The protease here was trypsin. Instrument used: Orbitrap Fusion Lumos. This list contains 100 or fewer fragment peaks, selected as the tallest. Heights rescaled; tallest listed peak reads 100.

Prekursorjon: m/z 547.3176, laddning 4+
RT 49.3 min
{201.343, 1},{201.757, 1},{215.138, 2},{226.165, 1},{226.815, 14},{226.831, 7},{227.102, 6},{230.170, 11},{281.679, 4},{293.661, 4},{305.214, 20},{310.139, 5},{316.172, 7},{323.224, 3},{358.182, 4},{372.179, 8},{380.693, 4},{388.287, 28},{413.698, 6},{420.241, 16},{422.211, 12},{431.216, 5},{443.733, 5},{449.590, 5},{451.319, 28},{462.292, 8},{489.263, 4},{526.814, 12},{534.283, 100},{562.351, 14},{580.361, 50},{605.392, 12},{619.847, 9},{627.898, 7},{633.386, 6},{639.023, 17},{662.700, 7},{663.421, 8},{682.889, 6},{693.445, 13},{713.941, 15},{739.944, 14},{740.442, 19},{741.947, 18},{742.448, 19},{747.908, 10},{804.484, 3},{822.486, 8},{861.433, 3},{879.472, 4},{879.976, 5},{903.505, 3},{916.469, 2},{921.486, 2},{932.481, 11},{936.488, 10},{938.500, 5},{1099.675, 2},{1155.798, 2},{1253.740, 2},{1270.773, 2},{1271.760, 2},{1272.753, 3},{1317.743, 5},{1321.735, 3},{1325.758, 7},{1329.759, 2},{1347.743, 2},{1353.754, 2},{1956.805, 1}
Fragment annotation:
534.283 → b2
580.361 → y2
451.319 → y1
305.214 → intact tag
420.241 → b1
713.941 → y7++
562.351 → y2-H2O
693.445 → y3
605.392 → int. TAK[TMTpro]
822.486 → y4
663.421 → y6++
372.179 → int. EIE
627.898 → y5++
633.386 → int. AK[TMTpro]E
682.889 → b7++
227.102 → int. PE
281.679 → y2-H2O++
804.484 → y4-H2O
861.433 → b5
1347.743 → b7-NH3
226.165 → y1++
Possible sequences:
1) [TMTpro]-DNPETAK[TMTpro]EIEK[TMTpro], confident, 99%
Monoisotopic mass: 2185.2412 Da; Share of listed intensity explained: 50%; Cleavages seen: 9 of 10; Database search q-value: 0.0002; Precursor neutral mass: 2185.241 Da